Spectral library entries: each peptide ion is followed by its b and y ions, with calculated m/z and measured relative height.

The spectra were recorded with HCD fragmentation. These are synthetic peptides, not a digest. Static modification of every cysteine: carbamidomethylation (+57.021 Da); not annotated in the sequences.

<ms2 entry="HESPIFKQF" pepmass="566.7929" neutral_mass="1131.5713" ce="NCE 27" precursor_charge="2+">
<mz_array>166.086 267.109 294.145 354.141 420.224 422.240 451.194 484.253 564.278 569.308 682.392 711.346 779.445 839.441 866.477 995.520</mz_array>
<intensity_array>13 89 49 35 2 29 3 84 55 19 1 70 24 100 47 16</intensity_array>
<ion>"y1" "b2" "y2" "b3" "b7^2+" "y3" "b4" "b8^2+" "b5" "y4" "y5" "b6" "y6" "b7" "y7" "y8"</ion>
</ms2>

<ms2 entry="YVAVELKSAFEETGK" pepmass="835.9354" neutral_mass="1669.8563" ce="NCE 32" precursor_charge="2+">
<mz_array>147.113 204.134 263.139 305.182 334.176 433.245 434.225 498.753 555.295 562.287 563.267 619.817 669.351 675.371 704.870 710.336 754.404 781.373 868.405 890.498 961.535 996.500 1108.604 1109.584 1237.646 1238.626 1337.695 1366.689 1408.732</mz_array>
<intensity_array>15 29 93 36 100 18 17 2 5 15 21 8 21 9 50 20 12 20 84 6 4 52 2 40 2 49 13 2 24</intensity_array>
<ion>"y1" "y2" "b2" "y3" "b3" "b4" "y4" "y9^2+" "y10^2+" "b5" "y5" "y11^2+" "y12^2+" "b6" "y13^2+" "y6" "y14^2+" "y7" "y8" "b8" "b9" "y9" "b10" "y10" "b11" "y11" "y12" "b12" "y13"</ion>
</ms2>

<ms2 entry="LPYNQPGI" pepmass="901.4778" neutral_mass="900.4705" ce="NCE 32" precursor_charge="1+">
<mz_array>189.123 211.144 286.176 374.207 414.235 488.250 528.278 616.309 691.341 713.362 770.383 788.394</mz_array>
<intensity_array>21 38 87 24 6 73 2 100 1 2 5 17</intensity_array>
<ion>"y2" "b2" "y3" "b3" "y4" "b4" "y5" "b5" "y6" "b6" "b7" "y7"</ion>
</ms2>

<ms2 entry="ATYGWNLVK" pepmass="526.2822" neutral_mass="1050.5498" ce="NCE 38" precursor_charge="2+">
<mz_array>147.113 173.092 246.181 359.265 473.308 659.388 716.409 879.472 980.520</mz_array>
<intensity_array>52 47 31 23 37 26 100 44 6</intensity_array>
<ion>"y1" "b2" "y2" "y3" "y4" "y5" "y6" "y7" "y8"</ion>
</ms2>

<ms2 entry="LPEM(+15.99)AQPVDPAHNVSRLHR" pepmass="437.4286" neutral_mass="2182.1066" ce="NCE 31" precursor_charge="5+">
<mz_array>175.119 211.144 340.187 340.193 363.872 396.223 425.262 434.566 441.257 487.222 499.939 509.786 545.305 558.259 593.831 651.345 658.331 686.318 700.879</mz_array>
<intensity_array>18 4 13 13 1 18 1 4 9 18 7 17 13 11 100 23 1 3 9</intensity_array>
<ion>"y1" "b2" "b3" "y8^3+" "y9^3+" "y10^3+" "y3" "y11^3+" "y7^2+" "b4" "y13^3+" "y8^2+" "y9^2+" "b5" "y10^2+" "y11^2+" "y17^3+" "b6" "y12^2+"</ion>
</ms2>

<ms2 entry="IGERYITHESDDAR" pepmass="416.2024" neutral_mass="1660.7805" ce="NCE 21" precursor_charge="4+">
<mz_array>171.113 175.119 246.156 361.183 367.189 415.175 454.885 465.699 472.885 476.210 485.759 497.899 516.906 522.241 563.242 603.773 619.320 651.310 692.285 829.344 833.452</mz_array>
<intensity_array>1 1 8 1 1 1 1 1 1 1 1 5 100 1 3 1 1 1 2 1 1</intensity_array>
<ion>"b2" "y1" "y2" "y3" "b9^3+" "y7^2+" "y11^3+" "y8^2+" "b12^3+" "y4" "b8^2+" "y12^3+" "y13^3+" "y9^2+" "y5" "y10^2+" "b5" "b11^2+" "y6" "y7" "b7"</ion>
</ms2>